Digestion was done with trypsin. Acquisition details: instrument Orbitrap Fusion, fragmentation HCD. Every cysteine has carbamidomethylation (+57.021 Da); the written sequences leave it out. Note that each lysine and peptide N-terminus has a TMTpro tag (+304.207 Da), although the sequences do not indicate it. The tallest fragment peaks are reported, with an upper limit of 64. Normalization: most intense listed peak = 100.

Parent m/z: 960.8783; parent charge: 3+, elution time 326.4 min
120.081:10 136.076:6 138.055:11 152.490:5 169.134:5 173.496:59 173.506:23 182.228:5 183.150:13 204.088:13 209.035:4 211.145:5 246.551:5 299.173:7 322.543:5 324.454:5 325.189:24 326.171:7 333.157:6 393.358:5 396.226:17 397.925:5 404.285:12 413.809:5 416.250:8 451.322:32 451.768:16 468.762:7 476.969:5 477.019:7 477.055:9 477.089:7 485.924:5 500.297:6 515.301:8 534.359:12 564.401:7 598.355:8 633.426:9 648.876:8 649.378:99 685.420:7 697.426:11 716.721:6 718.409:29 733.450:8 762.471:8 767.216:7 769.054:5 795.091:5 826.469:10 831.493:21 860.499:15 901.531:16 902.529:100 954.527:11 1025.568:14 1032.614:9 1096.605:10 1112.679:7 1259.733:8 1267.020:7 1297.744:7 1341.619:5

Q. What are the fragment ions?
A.
b7 902.529
y1 451.322
b5 718.409
PIN internal 325.189
b6 831.493
APIN internal 396.226
y6 1025.568
y2-64 534.359
b1 404.285
y5 954.527
y3 697.426
y7 1096.605
y4 826.469
imm F 120.081
y3-64 633.426
y10-64 1259.733
y4-64 762.471
y2 598.355
b11 1297.744
y5-18(2+) 468.762
INA internal 299.173
b9 1112.679
NAF internal 333.157

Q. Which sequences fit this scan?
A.
1. VAAGDLAPINAFIGGLAAQEVM[Oxidation]K (prob. 99%)

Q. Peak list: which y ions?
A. y1, y2, y3, y4, y5, y6 and y7.